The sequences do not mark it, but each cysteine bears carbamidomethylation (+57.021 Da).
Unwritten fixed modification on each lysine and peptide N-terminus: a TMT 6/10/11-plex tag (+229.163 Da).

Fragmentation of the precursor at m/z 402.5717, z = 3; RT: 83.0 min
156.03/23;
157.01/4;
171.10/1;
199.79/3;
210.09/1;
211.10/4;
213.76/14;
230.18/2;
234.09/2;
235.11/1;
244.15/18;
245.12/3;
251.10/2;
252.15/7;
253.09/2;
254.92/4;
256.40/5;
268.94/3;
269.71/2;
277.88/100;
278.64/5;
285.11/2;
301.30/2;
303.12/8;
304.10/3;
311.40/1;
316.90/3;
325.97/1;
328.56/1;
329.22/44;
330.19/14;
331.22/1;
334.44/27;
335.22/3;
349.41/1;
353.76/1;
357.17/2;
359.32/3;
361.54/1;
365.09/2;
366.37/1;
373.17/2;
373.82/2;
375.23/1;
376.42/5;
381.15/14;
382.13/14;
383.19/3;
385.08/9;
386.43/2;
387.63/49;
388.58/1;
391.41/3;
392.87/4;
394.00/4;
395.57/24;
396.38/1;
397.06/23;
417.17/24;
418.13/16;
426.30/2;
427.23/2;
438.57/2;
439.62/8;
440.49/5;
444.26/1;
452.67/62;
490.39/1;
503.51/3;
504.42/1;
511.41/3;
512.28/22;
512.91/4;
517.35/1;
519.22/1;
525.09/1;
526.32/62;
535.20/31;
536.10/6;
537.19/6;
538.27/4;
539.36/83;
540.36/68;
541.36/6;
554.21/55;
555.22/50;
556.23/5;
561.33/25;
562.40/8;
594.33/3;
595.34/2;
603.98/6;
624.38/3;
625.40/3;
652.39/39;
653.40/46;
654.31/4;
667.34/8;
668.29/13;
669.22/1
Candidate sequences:
1) VPLLHNFH, probability 99%
Modified residues: only the fixed ones; Molecular formula: C55[13C]4H89N14[15N]O12; Precursor error: +1.1 ppm; Share of listed intensity explained: 44%; Cleavages seen: 7 of 7; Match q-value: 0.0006; Protein match: Squalene synthase (FDFT1, P37268); Location: 94-101; Species: Homo sapiens; Observed mass: 1204.693 Da; Order not shown by the fragments: none
What each peak is:
  156.03 y1
  213.76 b2²⁺
  277.88 y4²⁺
  285.11 y2-H2O
  303.12 y2
  329.22 b1
  334.44 y5²⁺
  395.57 b5²⁺
  417.17 y3
  426.30 b2
  439.62 y7²⁺
  452.67 b6²⁺
  539.36 b3
  554.21 y4
  652.39 b4
  667.34 y5

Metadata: The analysed material came from Homo sapiens. The sample: run type: fraction series; strain: Jurkat; material: cells; health: T-cell acute lymphoblastic leukemia cell line; time: 4 hours; tmt channels: vehicle (DMSO) x3, ALV1 1 µM, ALV2 1 µM; fraction: 7. For digestion, trypsin was used. Note that the data were acquired on Orbitrap Fusion Lumos with CID fragmentation. Fragments were measured at unit resolution, so match them within 0.5 m/z.